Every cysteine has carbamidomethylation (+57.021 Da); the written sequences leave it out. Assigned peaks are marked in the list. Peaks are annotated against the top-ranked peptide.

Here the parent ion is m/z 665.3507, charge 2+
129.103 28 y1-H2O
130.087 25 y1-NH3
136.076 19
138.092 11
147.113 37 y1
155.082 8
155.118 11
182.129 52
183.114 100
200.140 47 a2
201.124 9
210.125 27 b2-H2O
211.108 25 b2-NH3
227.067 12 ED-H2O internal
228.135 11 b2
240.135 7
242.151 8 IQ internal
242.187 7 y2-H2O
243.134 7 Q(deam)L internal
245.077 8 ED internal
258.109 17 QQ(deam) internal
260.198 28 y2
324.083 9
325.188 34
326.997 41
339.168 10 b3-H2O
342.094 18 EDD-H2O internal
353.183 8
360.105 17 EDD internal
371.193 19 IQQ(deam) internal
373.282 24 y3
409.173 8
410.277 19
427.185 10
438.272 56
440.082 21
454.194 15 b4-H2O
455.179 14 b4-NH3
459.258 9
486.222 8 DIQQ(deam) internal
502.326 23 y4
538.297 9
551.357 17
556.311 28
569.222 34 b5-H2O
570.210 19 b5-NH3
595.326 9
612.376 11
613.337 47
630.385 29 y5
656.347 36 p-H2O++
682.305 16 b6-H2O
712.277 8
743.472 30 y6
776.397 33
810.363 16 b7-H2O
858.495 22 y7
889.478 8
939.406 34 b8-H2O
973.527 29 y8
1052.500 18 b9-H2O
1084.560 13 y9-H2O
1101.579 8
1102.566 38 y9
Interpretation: QVEDDIQQ(deam)LLK 95%
Mods: deamidation on Q8
Molecular formula: C57H96N14O22
Theoretical neutral mass: 1328.6824 Da
Mass error: +3.4 ppm
Matched intensity: 56%
Cleavages seen: 9 of 10
From protein: 26S proteasome regulatory subunit 7 (PSMC2, P35998)
Precursor neutral mass: 1328.687 Da
Order not fixed by the main ion series: Q1-V2

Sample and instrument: Sample species: Homo sapiens. The peptides come from proteins digested with trypsin. Precursors were fragmented using HCD.